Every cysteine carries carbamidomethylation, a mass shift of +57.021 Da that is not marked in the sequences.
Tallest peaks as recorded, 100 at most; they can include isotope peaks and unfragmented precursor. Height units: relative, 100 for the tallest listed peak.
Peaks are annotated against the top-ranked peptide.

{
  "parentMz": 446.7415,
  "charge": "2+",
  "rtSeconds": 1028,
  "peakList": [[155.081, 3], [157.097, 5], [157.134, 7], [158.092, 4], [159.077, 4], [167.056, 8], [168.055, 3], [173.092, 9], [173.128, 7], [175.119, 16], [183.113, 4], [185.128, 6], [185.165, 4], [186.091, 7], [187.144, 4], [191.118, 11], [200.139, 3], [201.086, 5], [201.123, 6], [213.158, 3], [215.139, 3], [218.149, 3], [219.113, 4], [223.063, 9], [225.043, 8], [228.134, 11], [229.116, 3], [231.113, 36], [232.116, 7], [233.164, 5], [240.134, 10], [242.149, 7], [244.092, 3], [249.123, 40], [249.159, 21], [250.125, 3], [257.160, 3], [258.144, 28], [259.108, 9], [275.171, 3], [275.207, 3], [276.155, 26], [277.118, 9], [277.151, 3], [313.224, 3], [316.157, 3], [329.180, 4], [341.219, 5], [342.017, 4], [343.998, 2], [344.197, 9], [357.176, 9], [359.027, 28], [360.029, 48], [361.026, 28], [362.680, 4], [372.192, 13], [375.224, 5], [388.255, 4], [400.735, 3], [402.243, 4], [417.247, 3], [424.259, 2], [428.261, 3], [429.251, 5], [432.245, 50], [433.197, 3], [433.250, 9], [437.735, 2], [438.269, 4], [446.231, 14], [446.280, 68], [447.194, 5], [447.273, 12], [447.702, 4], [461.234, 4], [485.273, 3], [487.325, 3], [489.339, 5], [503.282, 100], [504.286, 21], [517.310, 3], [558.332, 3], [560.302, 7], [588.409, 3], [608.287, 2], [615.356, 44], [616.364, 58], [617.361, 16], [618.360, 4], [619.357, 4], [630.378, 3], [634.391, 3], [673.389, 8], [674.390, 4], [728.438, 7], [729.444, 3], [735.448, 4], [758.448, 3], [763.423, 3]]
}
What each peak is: 276.155 [y(2) +EK] | 375.224 [y(3) +V] | 432.245 [y(4) +G] | 503.282 [y(5) +A] | 616.364 [y(6) +I] | 277.118 [b(2) +EF] | 461.234 [b(4) +IA] | 258.144 [y(2)-H2O] | 485.273 [y(5)-H2O] | 259.108 [b(2)-H2O] | 372.192 [b(3)-H2O] | 249.123 [a(2)] | 437.735 [p-H2O++] | 228.134 [int. AGV] | 242.149 [int. IAG] | 341.219 [int. IAGV] | 357.176 [int. AGVE] | 250.125 [a(2) 13C] | 433.250 [y(4) 13C] | 504.286 [y(5) 13C]
Peptide call: EFIAGVEK, 99%
PTMs: none | Molecular formula: C41H65N9O13 | Calculated mass: 891.4702 Da | Precursor mass error: -1.9 ppm | Bonds covered: 5 of 7 | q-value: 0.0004 | Measured neutral mass: 891.468 Da

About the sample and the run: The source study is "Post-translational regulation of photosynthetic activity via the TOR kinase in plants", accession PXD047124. Organism: Nicotiana benthamiana. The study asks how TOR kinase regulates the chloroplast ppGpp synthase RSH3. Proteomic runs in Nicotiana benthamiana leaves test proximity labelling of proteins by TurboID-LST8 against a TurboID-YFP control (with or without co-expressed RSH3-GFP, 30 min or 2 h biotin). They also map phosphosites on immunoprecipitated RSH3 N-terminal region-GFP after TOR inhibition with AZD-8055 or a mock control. Recorded for this sample: material: leaf; treatment: biotin labelling; extract: streptavidin enrichment of biotinylated proteins. enzyme=trypsin. Spectra from Q Exactive, fragmentation method HCD.